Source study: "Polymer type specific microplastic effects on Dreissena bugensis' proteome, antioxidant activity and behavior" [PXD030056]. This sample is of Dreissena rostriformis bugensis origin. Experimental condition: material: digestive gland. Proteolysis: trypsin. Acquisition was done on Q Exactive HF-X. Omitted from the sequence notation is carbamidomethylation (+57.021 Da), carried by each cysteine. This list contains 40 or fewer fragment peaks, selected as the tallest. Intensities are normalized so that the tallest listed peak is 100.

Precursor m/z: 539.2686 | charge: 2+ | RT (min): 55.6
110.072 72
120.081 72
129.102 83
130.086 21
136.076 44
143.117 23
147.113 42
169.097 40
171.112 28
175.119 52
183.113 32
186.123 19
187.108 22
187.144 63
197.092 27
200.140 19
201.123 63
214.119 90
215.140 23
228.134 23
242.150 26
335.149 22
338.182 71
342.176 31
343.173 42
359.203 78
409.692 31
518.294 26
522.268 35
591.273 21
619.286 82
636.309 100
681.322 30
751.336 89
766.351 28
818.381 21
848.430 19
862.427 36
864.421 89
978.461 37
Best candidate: VNLDNYPSR
Chance of being right: 0.99
Other contenders: nothing close
PTMs: none
Elemental formula: C46H72N14O16
Mass error: -2.2 ppm
Backbone bonds with an ion: 7 of 8
Protein: Choline kinase alpha (DPMN_011444, A0A9D4N655)
Measured neutral mass: 1076.523 Da
Fragment assignments: 175.119: y1+; 359.203: y3+; 522.268: y4+; 636.309: y5+; 751.336: y6+; 864.421: y7+; 978.461: y8+; 214.119: b2+; 342.176: y3-NH3+; 619.286: y5-NH3+; 197.092: b2-NH3+; 186.123: a2+; 200.140: int. NL-CO; 228.134: int. NL; 136.076: Y immonium